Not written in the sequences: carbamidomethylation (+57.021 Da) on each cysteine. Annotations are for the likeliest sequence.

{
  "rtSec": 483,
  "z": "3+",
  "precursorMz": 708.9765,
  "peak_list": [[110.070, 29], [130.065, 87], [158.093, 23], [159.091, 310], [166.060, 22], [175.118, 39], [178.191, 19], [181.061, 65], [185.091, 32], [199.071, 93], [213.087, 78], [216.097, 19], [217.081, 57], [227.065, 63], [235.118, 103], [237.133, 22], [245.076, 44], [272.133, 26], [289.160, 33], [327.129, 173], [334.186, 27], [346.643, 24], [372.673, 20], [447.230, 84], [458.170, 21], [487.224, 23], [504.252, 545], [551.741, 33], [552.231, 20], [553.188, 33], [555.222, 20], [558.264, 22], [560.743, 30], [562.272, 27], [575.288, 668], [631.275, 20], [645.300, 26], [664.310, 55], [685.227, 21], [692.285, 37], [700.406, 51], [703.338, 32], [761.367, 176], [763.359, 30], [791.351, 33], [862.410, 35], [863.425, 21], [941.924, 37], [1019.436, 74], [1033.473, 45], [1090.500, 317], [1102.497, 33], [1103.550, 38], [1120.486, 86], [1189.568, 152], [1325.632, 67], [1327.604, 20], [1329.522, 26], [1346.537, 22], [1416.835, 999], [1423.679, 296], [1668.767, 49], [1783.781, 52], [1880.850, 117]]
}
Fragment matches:
mz,ion
175.118,y1 +R
289.160,y3 +GG
447.230,y5 +GT
504.252,y6 +G
575.288,y7 +A
761.367,y8 +W
862.410,y9 +T
1033.473,y11 +GN
1090.500,y12 +G
1189.568,y13 +V
1423.679,y15 +PH
1668.767,y17 +NM
1783.781,y18 +D
1880.850,y19 +P
245.076,b2 +ED
158.093,y1-NH3
272.133,y3-NH3
487.224,y6-NH3
558.264,y7-NH3
372.673,y8-NH3²⁺
703.338,y15-H2O²⁺
227.065,b2-H2O
553.188,b5-H2O
1346.537,b13-H2O
217.081,a2
185.091,int. DP-CO
213.087,int. DP
216.097,int. NT
235.118,int. PH
237.133,int. HV
327.129,int. PDN
334.186,int. PHV
458.170,int. PDNM
555.222,int. PDNMP
562.272,int. PHVGGN
692.285,int. PDNMPH
110.070,immonium H
159.091,immonium W
Proposed peptide: EDPDNMPHVGGNTWAGGTGGR
P(correct): 0.99
Could also be: n/a
Molecular formula: C87H129N29O32S | Precursor mass error: -0.1 ppm | Share of listed intensity explained: 66% | Backbone bonds with an ion: 14 of 20

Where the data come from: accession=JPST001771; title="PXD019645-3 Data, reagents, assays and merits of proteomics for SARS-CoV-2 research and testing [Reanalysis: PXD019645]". Recorded for this sample: material: cells. The digestion used trypsin. The measurements were made on Orbitrap Fusion Lumos.